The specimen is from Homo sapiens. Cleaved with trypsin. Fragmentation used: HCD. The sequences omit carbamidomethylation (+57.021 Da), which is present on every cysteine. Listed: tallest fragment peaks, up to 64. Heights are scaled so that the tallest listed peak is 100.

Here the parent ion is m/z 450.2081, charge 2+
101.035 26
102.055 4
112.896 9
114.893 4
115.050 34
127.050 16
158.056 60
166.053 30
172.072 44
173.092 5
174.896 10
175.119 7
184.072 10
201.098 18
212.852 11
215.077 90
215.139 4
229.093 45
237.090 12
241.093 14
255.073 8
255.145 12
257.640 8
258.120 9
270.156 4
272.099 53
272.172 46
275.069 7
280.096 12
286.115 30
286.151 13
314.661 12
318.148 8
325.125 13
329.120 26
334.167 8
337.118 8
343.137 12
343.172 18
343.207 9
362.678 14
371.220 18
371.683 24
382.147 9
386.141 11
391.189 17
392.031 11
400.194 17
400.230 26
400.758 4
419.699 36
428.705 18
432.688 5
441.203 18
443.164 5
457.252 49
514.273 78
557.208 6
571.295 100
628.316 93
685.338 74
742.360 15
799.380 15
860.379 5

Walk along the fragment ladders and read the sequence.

Precursor at m/z 450.2081 and 2+, hence neutral mass 898.402 Da.

y series, read from the C-terminus, beginning at water plus a proton (19.018):
y1 175.119: +156.101 = R
y2 272.172: +97.053 = P
y3 343.207: +71.035 = A
y4 400.230: +57.023 = G
y5 457.252: +57.022 = G
y6 514.273: +57.021 = G
y7 571.295: +57.022 = G
y8 628.316: +57.021 = G
y9 685.338: +57.022 = G
y10 742.360: +57.022 = G
y11 799.380: +57.020 = G
Beyond the last y ion, up to the whole peptide (MH+): 100.03 = G with the terminal +43.01

For the b series, read from the N-terminus and start from a proton (1.007):
b1 101.035: +100.028 = G with the terminal +43.01
b2 158.056: +57.021 = G
b3 215.077: +57.021 = G
b4 272.099: +57.022 = G
b5 329.120: +57.021 = G
b6 386.141: +57.021 = G
b7 443.164: +57.023 = G
b ion 557.208: +114.044 = a mass that would fit N, or G + G
Delta (MH+ - H2O - last b): 324.19 = a stretch that the mass alone does not identify

Matched peptide: (carb)-GGGGGGGGGAPR. Calculated mass: 898.401 Da.

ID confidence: 99%
Peaks accounted for: 571.30 is y7 | 628.32 is y8 | 215.08 is b3 | 514.27 is y6 | 685.34 is y9 | 158.06 is b2 | 272.10 is b4 | 457.25 is y5 | 272.17 is y2 | 229.09 is int. GGGG | 172.07 is int. GGG | 115.05 is int. GG | 400.23 is y4 | 329.12 is b5 | 101.04 is b1 | 371.68 is y10 2+ | 441.20 is p-H2O 2+ | 343.17 is y9 2+ | 400.19 is y11 2+ | 799.38 is y11 | 742.36 is y10 | 286.15 is y7 2+ | 314.66 is y8 2+ | 255.15 is y2-NH3 | 386.14 is b6 | 343.21 is y3 | 257.64 is y6 2+ | 175.12 is y1 | 557.21 is b9 | 443.16 is b7